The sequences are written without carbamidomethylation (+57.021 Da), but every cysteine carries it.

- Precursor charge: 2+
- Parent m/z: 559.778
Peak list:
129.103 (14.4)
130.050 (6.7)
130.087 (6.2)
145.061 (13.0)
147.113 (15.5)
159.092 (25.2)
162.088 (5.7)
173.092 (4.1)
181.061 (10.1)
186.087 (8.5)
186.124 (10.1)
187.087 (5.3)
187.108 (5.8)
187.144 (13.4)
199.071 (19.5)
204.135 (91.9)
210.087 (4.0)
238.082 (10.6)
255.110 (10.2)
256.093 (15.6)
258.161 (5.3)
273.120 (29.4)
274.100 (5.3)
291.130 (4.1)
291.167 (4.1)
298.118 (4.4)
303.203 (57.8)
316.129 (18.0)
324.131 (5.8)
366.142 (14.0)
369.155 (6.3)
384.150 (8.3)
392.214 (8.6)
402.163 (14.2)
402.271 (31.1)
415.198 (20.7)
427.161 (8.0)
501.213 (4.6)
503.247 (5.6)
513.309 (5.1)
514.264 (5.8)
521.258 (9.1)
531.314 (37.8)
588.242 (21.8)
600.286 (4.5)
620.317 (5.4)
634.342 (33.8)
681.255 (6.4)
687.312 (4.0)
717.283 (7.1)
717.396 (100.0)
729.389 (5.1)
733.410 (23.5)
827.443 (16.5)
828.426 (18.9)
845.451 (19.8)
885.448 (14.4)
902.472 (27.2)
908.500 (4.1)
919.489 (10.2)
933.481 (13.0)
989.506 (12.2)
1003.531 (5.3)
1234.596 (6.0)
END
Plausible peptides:
1) [+42.0106]-SSGQWEVVGK | 0.99
Monoisotopic mass: 1117.5404 Da
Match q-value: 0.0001
Precursor neutral mass: 1117.541 Da
Order not fixed by the main ion series: none
Peak assignments:
129.103 y1-H2O
130.050 b1
130.087 y1-NH3
145.061 SG internal
147.113 y1
159.092 immonium W
186.087 GQ internal
186.124 y2-H2O
187.108 y2-NH3
199.071 b2-H2O
204.135 y2
255.110 SGQ-H2O internal
256.093 b3-H2O
273.120 SGQ internal
274.100 b3
298.118 WE-H2O internal
303.203 y3
316.129 WE internal
384.150 b4-H2O
402.163 b4
402.271 y4
415.198 WEV internal
501.213 GQWE internal
513.309 y5-H2O
514.264 WEVV internal
531.314 y5
588.242 b5
717.283 b6
717.396 y6
827.443 y7-H2O
828.426 y7-NH3
845.451 y7
885.448 y8-NH3
902.472 y8
989.506 y9

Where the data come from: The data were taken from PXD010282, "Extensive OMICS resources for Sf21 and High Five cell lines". The study covers Spodoptera frugiperda and Trichoplusia ni. Digested with trypsin. The software merged each recognised isotope cluster into one peak at charge 1.